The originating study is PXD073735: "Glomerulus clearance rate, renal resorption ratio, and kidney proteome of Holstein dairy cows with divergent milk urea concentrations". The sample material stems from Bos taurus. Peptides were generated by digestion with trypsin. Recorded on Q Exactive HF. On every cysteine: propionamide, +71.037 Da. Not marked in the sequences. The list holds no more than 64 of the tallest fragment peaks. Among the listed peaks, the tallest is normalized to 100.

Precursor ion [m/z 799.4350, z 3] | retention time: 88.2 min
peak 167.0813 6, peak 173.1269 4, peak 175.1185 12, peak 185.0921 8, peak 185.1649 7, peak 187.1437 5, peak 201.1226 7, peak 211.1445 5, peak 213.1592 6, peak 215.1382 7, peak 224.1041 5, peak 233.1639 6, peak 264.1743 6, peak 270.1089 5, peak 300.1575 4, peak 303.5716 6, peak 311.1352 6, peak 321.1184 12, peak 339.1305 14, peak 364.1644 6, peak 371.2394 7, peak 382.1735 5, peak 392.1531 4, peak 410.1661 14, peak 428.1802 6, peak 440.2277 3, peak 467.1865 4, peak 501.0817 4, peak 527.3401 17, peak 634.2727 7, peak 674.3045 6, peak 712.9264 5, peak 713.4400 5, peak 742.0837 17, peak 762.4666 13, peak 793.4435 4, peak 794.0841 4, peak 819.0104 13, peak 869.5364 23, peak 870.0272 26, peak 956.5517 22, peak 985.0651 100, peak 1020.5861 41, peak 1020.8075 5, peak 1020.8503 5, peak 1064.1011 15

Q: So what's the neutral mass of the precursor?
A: Multiplying (m/z − 1.00728) by 3 gives a neutral mass of 2395.283 Da.

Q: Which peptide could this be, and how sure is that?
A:
1. DGPSAGCTIVTALLSLALDRPVR: 99%

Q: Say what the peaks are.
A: y18(2+) 985.0651, y19(2+) 1020.5861, y16(2+) 869.5364, y17(2+) 956.5517, y4 527.3401, y21(3+) 742.0837, y20(2+) 1064.1011, b5-H2O 410.1661, b4-H2O 339.1305, y14(2+) 762.4666, y15(2+) 819.0104, y1 175.1185, int(PS) 185.0921, int(TI) 215.1382, y3 371.2394, int(IV-CO) 185.1649, int(VT) 201.1226, y4(2+) 264.1743, int(IV) 213.1592, b5 428.1802, int(PS-H2O) 167.0813, int(TI-CO) 187.1437, b3 270.1089, y13(2+) 712.9264, int(ALD) 300.1575, int(VT-CO) 173.1269, b6-H2O 467.1865